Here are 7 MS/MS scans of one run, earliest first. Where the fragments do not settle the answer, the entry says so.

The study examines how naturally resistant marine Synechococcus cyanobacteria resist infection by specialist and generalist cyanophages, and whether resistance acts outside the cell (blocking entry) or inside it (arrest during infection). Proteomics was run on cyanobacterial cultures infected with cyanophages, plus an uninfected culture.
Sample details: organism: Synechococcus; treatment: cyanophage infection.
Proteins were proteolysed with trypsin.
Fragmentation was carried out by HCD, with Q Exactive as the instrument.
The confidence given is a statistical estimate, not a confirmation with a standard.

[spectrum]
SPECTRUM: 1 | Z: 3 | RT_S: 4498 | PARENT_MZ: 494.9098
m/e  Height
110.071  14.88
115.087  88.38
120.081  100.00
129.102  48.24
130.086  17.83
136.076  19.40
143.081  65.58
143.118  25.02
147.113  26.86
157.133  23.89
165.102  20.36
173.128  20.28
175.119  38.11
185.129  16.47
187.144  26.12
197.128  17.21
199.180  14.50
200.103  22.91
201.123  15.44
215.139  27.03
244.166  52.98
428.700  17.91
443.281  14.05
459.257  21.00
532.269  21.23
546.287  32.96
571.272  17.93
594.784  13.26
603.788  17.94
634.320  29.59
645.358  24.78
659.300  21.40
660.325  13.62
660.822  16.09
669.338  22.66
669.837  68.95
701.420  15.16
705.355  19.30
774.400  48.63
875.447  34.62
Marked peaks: {"147.11": "y1", "603.79": "y11(2+)", "428.70": "b7(2+)", "129.10": "y1-18", "130.09": "y1-17", "594.78": "y11-18(2+)", "659.30": "b12-18(2+)", "110.07": "immonium H", "120.08": "immonium F", "136.08": "immonium Y"}
First choice: FQESLNHAYSASK via the M+1 peak
Reliability: toss-up, 40%
Other candidates: anything else (toss-up, 60%)

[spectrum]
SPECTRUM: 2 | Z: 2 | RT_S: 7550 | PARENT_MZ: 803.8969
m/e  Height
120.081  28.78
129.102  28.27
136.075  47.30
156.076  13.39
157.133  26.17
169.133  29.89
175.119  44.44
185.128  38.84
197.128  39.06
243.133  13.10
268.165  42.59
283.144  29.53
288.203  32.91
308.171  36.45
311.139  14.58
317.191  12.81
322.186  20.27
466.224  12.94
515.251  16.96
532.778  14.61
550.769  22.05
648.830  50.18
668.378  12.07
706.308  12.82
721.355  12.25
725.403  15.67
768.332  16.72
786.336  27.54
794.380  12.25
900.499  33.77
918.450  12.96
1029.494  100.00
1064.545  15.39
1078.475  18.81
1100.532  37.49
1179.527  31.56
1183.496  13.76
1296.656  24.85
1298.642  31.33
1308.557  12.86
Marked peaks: {"175.12": "y1", "288.20": "y2", "1029.49": "y9", "515.25": "y9(2+)", "1100.53": "y10", "550.77": "y10(2+)", "1296.66": "y12", "648.83": "y12(2+)", "311.14": "b2", "283.14": "a2", "169.13": "int(PV-28)", "197.13": "int(PV)", "268.17": "int(PVA)", "120.08": "immonium F", "136.08": "immonium Y"}
First choice: YFPVAPNDTAQDIR
Reliability: likely, 80%
Other candidates: anything else (long shot, 20%)

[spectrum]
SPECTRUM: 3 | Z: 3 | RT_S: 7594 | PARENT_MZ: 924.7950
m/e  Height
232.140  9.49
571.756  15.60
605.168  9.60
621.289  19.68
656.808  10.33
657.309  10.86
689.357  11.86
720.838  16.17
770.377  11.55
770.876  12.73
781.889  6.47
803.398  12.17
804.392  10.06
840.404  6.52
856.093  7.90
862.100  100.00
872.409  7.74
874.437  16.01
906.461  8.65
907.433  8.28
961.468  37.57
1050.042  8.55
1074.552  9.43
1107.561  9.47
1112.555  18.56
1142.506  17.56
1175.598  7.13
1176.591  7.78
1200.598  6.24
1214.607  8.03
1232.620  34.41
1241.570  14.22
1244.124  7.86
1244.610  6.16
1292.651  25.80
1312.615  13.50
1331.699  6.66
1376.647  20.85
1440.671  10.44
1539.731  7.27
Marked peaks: {"906.46": "y15(2+)", "1050.04": "y18(2+)", "1107.56": "y19(2+)", "1200.60": "y21(2+)", "1244.12": "y22(2+)", "1292.65": "y23(2+)", "862.10": "y23(3+)", "1232.62": "b12-18"}
First choice: SVPSSVDSISYKEHESHVEIVNLSK via the M+2 peak
Reliability: very likely, 85%
Other candidates: anything else (long shot, 15%)
Monoisotopic mass: 2769.3821 Da

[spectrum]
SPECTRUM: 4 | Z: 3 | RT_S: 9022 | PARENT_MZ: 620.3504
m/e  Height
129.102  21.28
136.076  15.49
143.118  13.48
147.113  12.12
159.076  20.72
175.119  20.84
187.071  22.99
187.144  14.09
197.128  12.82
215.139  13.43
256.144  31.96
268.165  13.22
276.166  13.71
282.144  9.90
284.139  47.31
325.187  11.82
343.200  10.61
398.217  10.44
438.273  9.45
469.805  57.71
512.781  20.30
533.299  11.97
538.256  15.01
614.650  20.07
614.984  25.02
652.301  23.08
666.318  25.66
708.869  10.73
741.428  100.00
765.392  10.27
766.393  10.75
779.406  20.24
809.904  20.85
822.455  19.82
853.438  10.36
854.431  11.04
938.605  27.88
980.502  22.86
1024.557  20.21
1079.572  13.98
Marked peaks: {"175.12": "y1", "276.17": "y2", "533.30": "y15(3+)", "398.22": "b3", "822.46": "b7"}
First choice: FLHIDPVTLPHAAAVTR via the M+1 peak
Reliability: toss-up, 45%
Other candidates: VATAIATSTILQVEQVSK (long shot, 15%); anything else (toss-up, 40%)
Different peptides fit this precursor.

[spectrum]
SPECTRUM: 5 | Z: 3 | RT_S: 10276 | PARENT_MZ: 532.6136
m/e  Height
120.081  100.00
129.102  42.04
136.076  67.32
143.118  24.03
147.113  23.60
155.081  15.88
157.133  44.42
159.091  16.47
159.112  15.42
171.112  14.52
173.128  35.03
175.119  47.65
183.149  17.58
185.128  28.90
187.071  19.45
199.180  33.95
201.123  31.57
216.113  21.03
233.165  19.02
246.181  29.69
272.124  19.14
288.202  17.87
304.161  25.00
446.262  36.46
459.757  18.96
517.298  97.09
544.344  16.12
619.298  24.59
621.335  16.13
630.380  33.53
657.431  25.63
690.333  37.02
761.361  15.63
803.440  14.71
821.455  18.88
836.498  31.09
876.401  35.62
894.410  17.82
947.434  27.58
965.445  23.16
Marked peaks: {"147.11": "y1", "246.18": "y2", "446.26": "y4", "517.30": "y5", "630.38": "y6", "894.41": "b8", "965.45": "b9", "129.10": "y1-18", "619.30": "b5-18", "690.33": "b6-18", "876.40": "b8-18", "947.43": "b9-18", "272.12": "int(AAE)", "159.09": "immonium W"}
First choice: EAWHLAADALAAEVK via the M+1 peak
Reliability: very likely, 90%
Other candidates: nothing close
Monoisotopic mass: 1593.8151 Da

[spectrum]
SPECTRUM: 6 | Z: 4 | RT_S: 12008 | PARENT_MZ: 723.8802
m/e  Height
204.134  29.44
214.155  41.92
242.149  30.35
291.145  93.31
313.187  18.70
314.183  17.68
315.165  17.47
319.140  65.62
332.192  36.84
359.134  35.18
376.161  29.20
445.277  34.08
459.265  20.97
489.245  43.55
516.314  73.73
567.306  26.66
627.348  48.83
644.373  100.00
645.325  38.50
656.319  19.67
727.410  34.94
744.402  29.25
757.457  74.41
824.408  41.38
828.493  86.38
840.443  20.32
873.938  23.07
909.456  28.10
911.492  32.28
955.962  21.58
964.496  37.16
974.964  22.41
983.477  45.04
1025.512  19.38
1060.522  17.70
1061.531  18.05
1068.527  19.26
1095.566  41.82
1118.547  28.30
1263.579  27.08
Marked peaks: {"204.13": "y2", "332.19": "y3", "445.28": "y4", "516.31": "y5", "644.37": "y6", "757.46": "y7", "828.49": "y8", "1095.57": "y20(2+)", "319.14": "b2", "376.16": "b3", "489.25": "b4", "983.48": "b17(2+)", "1068.53": "b19(2+)", "314.18": "y3-18", "315.17": "y3-17", "627.35": "y6-17", "359.13": "b3-17", "974.96": "b17-17(2+)", "291.15": "a2", "214.16": "int(LQ-28)", "242.15": "int(LQ)", "313.19": "int(ALQ)"}
First choice: [Carbamidomethyl]-NFGLLTPIEQHHAETYGVALQALQGK
Reliability: toss-up, 40%
Other candidates: anything else (toss-up, 60%)

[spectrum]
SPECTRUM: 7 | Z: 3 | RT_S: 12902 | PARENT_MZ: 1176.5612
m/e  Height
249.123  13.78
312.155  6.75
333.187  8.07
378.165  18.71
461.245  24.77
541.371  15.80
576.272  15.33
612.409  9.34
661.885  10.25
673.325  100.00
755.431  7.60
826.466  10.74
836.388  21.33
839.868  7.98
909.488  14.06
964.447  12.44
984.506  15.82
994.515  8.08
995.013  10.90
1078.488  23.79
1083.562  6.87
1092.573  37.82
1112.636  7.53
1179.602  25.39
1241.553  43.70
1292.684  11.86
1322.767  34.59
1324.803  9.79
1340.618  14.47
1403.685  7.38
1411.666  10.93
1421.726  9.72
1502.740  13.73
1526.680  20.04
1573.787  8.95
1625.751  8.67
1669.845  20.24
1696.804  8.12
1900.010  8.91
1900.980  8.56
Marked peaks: {"333.19": "y3", "461.25": "y5", "576.27": "y6", "673.33": "y7", "836.39": "y8", "964.45": "y9", "1078.49": "y10", "1241.55": "y11", "1340.62": "y12", "1411.67": "y13", "1526.68": "y14", "1625.75": "y15", "755.43": "b7", "826.47": "b8", "1403.69": "b13", "1502.74": "b14", "1573.79": "b15"}
First choice: LEAAEKLAGNYDQVAQEAVDAVYNQYPN[Deamidated]GATGR via the M+1 peak
Reliability: very likely, 85%
Other candidates: anything else (long shot, 15%)
Monoisotopic mass: 3525.6648 Da